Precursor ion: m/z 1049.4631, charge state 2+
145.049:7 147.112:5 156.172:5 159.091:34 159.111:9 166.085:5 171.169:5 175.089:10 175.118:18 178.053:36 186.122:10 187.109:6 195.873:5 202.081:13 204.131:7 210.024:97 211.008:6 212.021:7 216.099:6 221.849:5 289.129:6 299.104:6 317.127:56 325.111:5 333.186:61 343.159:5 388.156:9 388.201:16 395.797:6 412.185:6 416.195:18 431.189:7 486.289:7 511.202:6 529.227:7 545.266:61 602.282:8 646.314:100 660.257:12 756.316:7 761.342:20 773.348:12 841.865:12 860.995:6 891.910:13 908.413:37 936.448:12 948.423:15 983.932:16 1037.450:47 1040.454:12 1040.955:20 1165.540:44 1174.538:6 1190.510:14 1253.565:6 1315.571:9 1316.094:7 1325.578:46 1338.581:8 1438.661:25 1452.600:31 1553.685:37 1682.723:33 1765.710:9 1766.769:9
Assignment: MANVEDLC[+57.0215]KEFDTPDSAR, probability 0.99
Monoisotopic mass: 2096.9143 Da; Explained intensity: 63%; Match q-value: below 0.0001; Organism: Arabidopsis thaliana; Measured neutral mass: 2096.912 Da; Order not fixed by the main ion series: E5-D6, P14-D15, S16-A17
Identified fragments:
m/z 646.31: y6
m/z 333.19: y3
m/z 545.27: y5
m/z 317.13: b3
m/z 1037.45: y9
m/z 1325.58: y11
m/z 1165.54: y10
m/z 908.41: y8
m/z 1682.72: y14
m/z 1452.60: b12
m/z 1438.66: y12
m/z 1040.96: parent-NH3++
m/z 761.34: y7
m/z 416.20: b4
m/z 175.12: y1
m/z 983.93: y17++
m/z 388.20: a4
m/z 948.42: y16++
m/z 1190.51: b10
m/z 660.26: b6
m/z 841.87: y14++
m/z 1040.45: parent-H2O++
m/z 773.35: b7
m/z 175.09: a2
m/z 1765.71: b15
m/z 431.19: y4-NH3
m/z 756.32: b7-NH3
m/z 289.13: a3
m/z 343.16: int(NVE)

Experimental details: organism=Arabidopsis thaliana. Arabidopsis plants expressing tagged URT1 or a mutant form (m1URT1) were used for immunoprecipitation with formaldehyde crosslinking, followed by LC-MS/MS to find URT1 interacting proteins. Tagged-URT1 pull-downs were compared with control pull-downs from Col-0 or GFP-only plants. The digestion used trypsin.